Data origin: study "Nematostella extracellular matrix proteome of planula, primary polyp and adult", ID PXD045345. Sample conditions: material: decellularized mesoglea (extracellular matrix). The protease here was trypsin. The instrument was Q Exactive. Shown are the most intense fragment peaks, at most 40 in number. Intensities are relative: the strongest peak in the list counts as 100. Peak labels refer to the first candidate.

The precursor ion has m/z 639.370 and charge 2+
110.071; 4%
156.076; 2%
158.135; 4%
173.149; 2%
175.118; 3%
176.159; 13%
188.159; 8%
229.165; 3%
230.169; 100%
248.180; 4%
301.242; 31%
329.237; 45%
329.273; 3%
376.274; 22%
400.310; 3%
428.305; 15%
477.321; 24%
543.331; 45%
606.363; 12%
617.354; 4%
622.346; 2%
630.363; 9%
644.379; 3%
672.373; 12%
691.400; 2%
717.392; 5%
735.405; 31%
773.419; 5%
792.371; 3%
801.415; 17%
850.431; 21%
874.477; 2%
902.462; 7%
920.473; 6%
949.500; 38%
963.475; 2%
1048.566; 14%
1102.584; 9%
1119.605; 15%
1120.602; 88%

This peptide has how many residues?
Residues: 7.

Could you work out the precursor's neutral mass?
1276.725 Da, obtained as 2 × (m/z − 1.00728).

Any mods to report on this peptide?
Yes, modified as follows: a TMT 6/10/11-plex tag on the N-terminus and a TMT 6/10/11-plex tag on K7.

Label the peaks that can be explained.
230.169 (cleaved tag), 301.242 (a1+), 329.237 (b1+), 376.274 (y1+), 400.310 (a2+), 428.305 (b2+), 477.321 (y2+), 543.331 (b3+), 606.363 (y3+), 630.363 (p-H2O++), 644.379 (a4+), 672.373 (b4+), 717.392 (y4-H2O+), 735.405 (y4+), 773.419 (a5+), 801.415 (b5+), 850.431 (y5+), 902.462 (b6+), 949.500 (y6+)

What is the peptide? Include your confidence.
[TMT6plex]-VVDEETK[TMT6plex]
Reliability: 99%

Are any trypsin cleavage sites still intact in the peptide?
The peptide contains none.

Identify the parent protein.
PID domain-containing protein (NEMVEDRAFT_v1g54859, A7S014), residues 73 to 79.

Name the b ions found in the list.
b1, b2, b3, b4, b5 and b6.